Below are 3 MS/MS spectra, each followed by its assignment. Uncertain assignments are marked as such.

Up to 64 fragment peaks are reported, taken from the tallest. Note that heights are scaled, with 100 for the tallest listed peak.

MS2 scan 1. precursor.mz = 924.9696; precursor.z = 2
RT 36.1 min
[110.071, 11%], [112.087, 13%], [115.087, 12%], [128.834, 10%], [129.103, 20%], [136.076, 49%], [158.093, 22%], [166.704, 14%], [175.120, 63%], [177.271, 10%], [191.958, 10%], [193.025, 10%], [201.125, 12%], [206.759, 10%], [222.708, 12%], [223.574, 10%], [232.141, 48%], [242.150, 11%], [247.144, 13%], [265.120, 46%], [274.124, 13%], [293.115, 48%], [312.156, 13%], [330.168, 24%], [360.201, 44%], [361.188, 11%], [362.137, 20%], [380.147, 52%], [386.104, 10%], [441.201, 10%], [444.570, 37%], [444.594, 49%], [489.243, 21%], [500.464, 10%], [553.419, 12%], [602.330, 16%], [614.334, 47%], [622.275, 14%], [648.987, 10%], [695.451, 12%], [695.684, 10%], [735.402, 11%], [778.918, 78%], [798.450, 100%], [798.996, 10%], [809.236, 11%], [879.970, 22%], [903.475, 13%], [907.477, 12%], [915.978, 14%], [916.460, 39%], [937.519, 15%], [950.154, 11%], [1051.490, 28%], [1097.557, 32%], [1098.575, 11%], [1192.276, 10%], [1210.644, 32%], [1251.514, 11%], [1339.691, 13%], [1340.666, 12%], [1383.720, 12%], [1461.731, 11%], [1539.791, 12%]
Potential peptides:
  YESLELC[+57.0215]RPVLQ[+0.9840]QGR (prob. 0.55)
  YESLELC[+57.0215]RPVLQQ[+0.9840]GR (prob. 0.45)
Protein: Clathrin heavy chain 1 (CLTC, Q00610) | Measured neutral mass: 1847.925 Da
Ions assigned, assuming the first: 798.450 = y7+ | 778.918 = y13++ | 175.120 = y1+ | 380.147 = b3+ | 136.076 = imm Y | 232.141 = y2+ | 293.115 = b2+ | 614.334 = y10++ | 265.120 = a2+ | 360.201 = y3+ | 916.460 = prec-NH3++ | 1097.557 = y9-NH3+ | 1210.644 = y10-NH3+ | 1051.490 = b8+ | 330.168 = ESL internal | 158.093 = y1-NH3+ | 489.243 = y4+ | 362.137 = b3-H2O+ | 602.330 = y5+ | 937.519 = y8-NH3+ | 622.275 = b5+ | 112.087 = imm R-NH3 | 274.124 = LC[+57.0215] internal | 1339.691 = y11-NH3+ | 312.156 = ESL-H2O internal | 1539.791 = y13-NH3+ | 201.125 = SL internal | 735.402 = y12++

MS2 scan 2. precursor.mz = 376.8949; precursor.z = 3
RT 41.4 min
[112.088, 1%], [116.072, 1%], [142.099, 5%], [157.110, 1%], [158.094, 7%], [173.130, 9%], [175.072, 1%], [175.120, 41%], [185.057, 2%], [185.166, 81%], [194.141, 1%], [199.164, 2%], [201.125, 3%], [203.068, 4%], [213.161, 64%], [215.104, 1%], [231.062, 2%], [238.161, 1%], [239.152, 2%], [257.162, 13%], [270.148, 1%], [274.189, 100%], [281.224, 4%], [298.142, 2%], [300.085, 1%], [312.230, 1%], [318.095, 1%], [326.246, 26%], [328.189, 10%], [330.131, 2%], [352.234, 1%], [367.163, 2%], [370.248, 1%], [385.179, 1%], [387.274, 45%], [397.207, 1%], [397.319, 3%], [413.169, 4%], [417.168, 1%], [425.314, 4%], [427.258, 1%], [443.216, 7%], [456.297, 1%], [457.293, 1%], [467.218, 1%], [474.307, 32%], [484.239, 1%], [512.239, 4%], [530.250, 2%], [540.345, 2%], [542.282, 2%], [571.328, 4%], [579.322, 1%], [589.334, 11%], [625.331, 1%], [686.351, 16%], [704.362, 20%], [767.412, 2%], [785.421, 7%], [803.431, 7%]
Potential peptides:
  IVLVDDSIVR (prob. 0.99)
Precursor mass error: +6.9 ppm | Bond coverage: 8 of 9 | Protein: Amidophosphoribosyltransferase (PPAT, Q06203) | Measured neutral mass: 1127.663 Da
Ions assigned: 274.189 = y2+ | 185.166 = a2+ | 213.161 = b2+ | 387.274 = y3+ | 175.120 = y1+ | 474.307 = y4+ | 326.246 = b3+ | 704.362 = y6+ | 686.351 = y6-H2O+ | 257.162 = y2-NH3+ | 589.334 = y5+ | 328.189 = LVD internal | 173.130 = SI-CO internal | 785.421 = y7-H2O+ | 158.094 = y1-NH3+ | 803.431 = y7+ | 443.216 = LVDD internal | 571.328 = y5-H2O+ | 425.314 = b4+ | 203.068 = DS internal | 397.319 = a4+ | 201.125 = SI internal | 231.062 = DD internal | 330.131 = VDD internal | 185.057 = DS-H2O internal | 540.345 = b5+ | 456.297 = y4-H2O+ | 427.258 = VLVD internal | 318.095 = DDS internal | 312.230 = VLV internal | 215.104 = VD internal | 300.085 = DDS-H2O internal | 370.248 = y3-NH3+ | 157.110 = y1-H2O+ | 112.088 = imm R-NH3 | 194.141 = y3++ | 175.072 = DS-CO internal

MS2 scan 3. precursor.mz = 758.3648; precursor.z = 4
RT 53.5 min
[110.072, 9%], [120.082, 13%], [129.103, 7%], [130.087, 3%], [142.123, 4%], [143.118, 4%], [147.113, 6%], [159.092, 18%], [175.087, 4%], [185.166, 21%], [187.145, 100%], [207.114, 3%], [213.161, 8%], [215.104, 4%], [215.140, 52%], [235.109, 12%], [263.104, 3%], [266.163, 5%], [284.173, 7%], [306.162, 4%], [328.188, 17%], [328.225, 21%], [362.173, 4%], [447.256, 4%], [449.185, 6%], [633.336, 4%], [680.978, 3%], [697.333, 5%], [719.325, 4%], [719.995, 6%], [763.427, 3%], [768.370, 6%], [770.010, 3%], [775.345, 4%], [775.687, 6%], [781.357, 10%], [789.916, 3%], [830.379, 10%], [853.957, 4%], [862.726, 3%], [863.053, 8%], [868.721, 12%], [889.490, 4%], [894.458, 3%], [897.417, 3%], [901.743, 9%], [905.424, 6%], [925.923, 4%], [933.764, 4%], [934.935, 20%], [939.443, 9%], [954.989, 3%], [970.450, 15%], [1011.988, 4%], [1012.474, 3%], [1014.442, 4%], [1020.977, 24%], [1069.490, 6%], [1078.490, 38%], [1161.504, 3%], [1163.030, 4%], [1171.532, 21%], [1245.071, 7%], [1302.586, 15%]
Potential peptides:
  TILVDFWDTAGQERFQSMHASYYHK (prob. 0.99)
Precursor mass error: +5.6 ppm | Bond coverage: 14 of 24 | Measured neutral mass: 3029.430 Da
Ions assigned: 187.145 = a2+ | 215.140 = b2+ | 1078.490 = y18++ | 1020.977 = y17++ | 328.225 = b3+ | 185.166 = LV-CO internal | 1171.532 = y19++ | 934.935 = y15++ | 159.092 = imm W | 328.188 = LVD internal | 970.450 = y16++ | 1302.586 = y21++ | 120.082 = imm F | 868.721 = y21+++ | 235.109 = DF-CO internal | 781.357 = y19+++ | 830.379 = y20+++ | 939.443 = y23+++ | 110.072 = imm H | 901.743 = y22+++ | 213.161 = LV internal | 129.103 = y1-H2O+ | 1245.071 = y20++ | 284.173 = y2+ | 1069.490 = y18-H2O++ | 768.370 = y6+ | 449.185 = DFW internal | 905.424 = y7+ | 147.113 = y1+ | 697.333 = y5+ | 266.163 = y2-H2O+ | 719.325 = y18+++ | 925.923 = y15-H2O++ | 215.104 = VD internal | 362.173 = VDF internal | 130.087 = y1-NH3+ | 897.417 = y14-H2O++ | 263.104 = DF internal

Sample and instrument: The biological material was derived from Homo sapiens. Protease used: trypsin. Precursors were fragmented using HCD.